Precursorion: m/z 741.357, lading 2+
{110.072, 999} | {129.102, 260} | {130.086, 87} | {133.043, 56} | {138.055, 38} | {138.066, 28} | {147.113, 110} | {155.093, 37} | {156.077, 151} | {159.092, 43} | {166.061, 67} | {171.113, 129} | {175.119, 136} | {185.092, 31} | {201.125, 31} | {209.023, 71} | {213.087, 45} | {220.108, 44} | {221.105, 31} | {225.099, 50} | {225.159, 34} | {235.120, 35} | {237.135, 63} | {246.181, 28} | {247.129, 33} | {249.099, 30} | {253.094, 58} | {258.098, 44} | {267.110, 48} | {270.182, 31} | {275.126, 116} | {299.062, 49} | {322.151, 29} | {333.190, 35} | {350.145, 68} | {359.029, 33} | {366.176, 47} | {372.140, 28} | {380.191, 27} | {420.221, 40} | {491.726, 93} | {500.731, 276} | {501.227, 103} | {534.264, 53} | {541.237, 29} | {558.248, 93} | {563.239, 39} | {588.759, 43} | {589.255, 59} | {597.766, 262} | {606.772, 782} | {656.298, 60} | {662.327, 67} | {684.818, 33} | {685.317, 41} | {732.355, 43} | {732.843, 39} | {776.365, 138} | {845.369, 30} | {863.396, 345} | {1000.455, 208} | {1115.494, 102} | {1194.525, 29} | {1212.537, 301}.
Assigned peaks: y1 +R = 175.12; y3 +AS = 333.19; y4 +S = 420.22; y5 +N = 534.26; y6 +Q = 662.33; y7 +N = 776.37; y8 +S = 863.40; y9 +H = 1000.46; y9++ = 500.73; y10 +D = 1115.49; y10++ = 558.25; y11 +P = 1212.54; y11++ = 606.77; y13++ +GV = 684.82; b2 +IG = 171.11; b3 +V = 270.18; y9-H2O++ = 491.73; y11-H2O = 1194.53; y11-H2O++ = 597.77; p-H2O++ = 732.36; p-NH3++ = 732.84; PD-CO internal = 185.09; PD internal = 213.09; HS internal = 225.10; DH internal = 253.09; PDH internal = 350.15; Imm-H = 110.07; y13++ M+1 = 685.32
Top candidate: IGVPDHSNQNSASR
P(correct): 0.99
Modified residues: none; Chemical formula: C59H96N22O23; Calculated mass: 1480.7019 Da; Intensity explained: 69%; Cleavages seen: 12 of 13; Residues the ladder does not order: A12-S13

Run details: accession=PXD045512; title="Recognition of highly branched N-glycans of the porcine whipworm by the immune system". The sample material stems from Trichuris suis. SDS-PAGE band excised, reduced, alkylated, in-gel trypsin digestion; nano-LC on Acclaim PepMap C18 (25 cm) with acetonitrile/formic acid gradient; Q Exactive HF Orbitrap, positive mode, top-10 HCD data-dependent acquisition. The digesting enzyme was trypsin.